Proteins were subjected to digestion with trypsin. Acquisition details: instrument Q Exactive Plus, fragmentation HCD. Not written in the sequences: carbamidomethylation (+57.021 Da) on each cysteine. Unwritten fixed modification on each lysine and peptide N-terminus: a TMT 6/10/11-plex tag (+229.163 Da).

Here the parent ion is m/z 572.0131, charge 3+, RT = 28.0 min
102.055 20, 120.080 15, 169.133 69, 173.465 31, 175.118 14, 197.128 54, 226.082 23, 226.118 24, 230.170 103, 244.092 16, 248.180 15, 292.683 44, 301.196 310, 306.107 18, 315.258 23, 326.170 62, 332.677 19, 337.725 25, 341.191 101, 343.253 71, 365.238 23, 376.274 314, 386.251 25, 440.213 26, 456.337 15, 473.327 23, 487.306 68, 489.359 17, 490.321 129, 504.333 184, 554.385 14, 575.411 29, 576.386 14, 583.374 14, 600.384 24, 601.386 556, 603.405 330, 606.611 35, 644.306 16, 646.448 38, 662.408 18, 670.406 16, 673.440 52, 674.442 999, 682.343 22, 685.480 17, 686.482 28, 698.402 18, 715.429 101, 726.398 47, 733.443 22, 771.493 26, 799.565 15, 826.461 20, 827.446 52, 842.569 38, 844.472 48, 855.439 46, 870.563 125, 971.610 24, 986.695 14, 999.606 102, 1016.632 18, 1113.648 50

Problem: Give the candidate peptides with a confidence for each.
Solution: LFLAPVENPQK (firm, 99%)

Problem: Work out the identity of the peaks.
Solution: {"674.44": "b4", "601.39": "y3", "603.41": "b3", "376.27": "y1", "301.20": "y3 2+", "504.33": "y2", "490.32": "b2", "870.56": "b6", "230.17": "cleaved tag", "999.61": "b7", "715.43": "y4", "343.25": "b1", "169.13": "internal PV-CO", "487.31": "y2-NH3", "326.17": "internal PVE", "197.13": "internal PV", "827.45": "y5-NH3", "1113.65": "b8", "844.47": "y5", "292.68": "y3-NH3 2+", "646.45": "a4", "842.57": "a6", "575.41": "a3", "771.49": "b5", "440.21": "internal PVEN", "971.61": "a7", "226.12": "internal PQ", "226.08": "internal EN-H2O", "315.26": "a1", "826.46": "y5-H2O", "102.06": "immonium E", "698.40": "y4-NH3", "244.09": "internal EN", "120.08": "immonium F", "583.37": "y3-H2O"}